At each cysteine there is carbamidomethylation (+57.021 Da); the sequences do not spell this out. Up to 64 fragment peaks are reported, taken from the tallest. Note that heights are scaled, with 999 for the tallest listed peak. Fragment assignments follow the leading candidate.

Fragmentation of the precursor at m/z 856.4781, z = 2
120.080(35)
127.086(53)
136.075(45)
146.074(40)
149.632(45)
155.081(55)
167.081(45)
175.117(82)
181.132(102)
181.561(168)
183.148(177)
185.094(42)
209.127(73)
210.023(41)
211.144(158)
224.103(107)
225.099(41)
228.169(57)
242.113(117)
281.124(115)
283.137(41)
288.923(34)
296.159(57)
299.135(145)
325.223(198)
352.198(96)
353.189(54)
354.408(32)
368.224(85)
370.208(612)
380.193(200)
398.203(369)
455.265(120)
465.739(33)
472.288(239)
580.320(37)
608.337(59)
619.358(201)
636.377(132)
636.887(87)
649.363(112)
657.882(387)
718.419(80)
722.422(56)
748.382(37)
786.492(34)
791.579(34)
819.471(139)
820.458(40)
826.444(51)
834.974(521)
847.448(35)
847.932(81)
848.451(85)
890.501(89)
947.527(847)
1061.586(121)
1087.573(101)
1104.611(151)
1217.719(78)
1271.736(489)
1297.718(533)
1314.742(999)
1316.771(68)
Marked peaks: 1314.742: y(12) | 947.527: y(9) | 370.208: a(5) | 1297.718: y(12)-NH3 | 657.882: y(12)^2+ | 398.203: b(5) | 472.288: y(4) | 619.358: y(5) | 380.193: b(5)-H2O | 183.148: int. PL-CO | 211.144: int. PL | 1104.611: y(10) | 299.135: b(4) | 819.471: y(7) | 455.265: y(4)-NH3 | 242.113: b(3) | 281.124: b(4)-H2O | 649.363: y(12)-NH3^2+ | 224.103: b(3)-H2O | 1087.573: y(10)-NH3 | 890.501: y(8) | 175.117: y(1) | 718.419: y(6) | 1217.719: y(11) | 608.337: b(7) | 155.081: b(2) | 127.086: a(2) | 167.081: int. PS-H2O | 185.094: int. PS | 120.080: immonium F
Suggested sequence: GPSGVPLR(cit)GATVFPSLR
Estimated confidence: probable
PTMs: citrullination on R8
Precursor error: -0.0 ppm
Bond coverage: 13 of 16
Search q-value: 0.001

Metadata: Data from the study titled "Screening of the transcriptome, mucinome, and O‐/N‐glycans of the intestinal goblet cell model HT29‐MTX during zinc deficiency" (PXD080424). The sample derives from Homo sapiens. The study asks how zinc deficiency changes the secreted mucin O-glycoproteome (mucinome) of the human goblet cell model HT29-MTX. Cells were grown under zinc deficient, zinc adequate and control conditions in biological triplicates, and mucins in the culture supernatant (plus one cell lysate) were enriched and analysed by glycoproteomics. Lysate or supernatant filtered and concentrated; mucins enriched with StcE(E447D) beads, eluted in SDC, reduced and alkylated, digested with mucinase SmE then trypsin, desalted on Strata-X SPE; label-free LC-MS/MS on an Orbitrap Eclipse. Proteins were cut into peptides with trypsin. Setup: Orbitrap Eclipse, HCD.